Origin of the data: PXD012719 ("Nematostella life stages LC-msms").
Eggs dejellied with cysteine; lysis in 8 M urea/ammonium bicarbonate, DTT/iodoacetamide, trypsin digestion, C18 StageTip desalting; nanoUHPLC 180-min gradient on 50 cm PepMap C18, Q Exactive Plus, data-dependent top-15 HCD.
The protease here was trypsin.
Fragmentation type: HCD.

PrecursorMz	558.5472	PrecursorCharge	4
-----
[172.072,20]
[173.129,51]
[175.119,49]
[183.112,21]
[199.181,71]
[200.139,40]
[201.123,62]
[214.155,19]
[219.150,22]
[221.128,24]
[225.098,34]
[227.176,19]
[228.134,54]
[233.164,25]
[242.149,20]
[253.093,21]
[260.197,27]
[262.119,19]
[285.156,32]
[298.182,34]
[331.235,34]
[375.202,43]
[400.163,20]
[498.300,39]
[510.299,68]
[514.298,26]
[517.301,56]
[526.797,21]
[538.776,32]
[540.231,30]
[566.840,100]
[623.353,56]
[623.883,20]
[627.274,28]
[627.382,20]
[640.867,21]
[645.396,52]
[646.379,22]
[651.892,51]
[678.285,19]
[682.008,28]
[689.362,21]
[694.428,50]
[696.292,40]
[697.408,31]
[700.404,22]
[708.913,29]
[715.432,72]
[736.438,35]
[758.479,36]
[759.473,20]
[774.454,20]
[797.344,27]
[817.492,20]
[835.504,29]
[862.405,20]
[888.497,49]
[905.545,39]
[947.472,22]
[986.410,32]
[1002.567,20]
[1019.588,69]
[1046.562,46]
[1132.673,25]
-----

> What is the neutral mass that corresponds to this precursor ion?
Evaluating 4 × (m/z − 1.00728) gives 2230.160 Da.

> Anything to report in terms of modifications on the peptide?
No reportable modification.

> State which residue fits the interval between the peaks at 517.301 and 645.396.
Delta = 128.095; match: lysine (K) (residue mass 128.095).

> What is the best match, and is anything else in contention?
VTSHDSSTNGLINFIKGEAKL
Certainty: 99%

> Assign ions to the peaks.
172.072: int NG, 173.129: a2, 183.112: b2-H2O, 199.181: int LI-CO, 200.139: int AK, 201.123: b2, 225.098: int SH, 227.176: int LI, 228.134: int IN, 253.093: int HD, 260.197: y2, 262.119: int NF, 285.156: int NGL, 331.235: y3, 375.202: int INF, 510.299: y9 2+, 517.301: y5, 566.840: y10 2+, 627.274: b6, 627.382: y6-H2O, 645.396: y6, 651.892: y12 2+, 696.292: b7-H2O, 700.404: y13-NH3 2+, 708.913: y13 2+, 758.479: y7, 797.344: b8-H2O, 905.545: y8, 986.410: b10, 1002.567: y9-NH3, 1019.588: y9, 1132.673: y10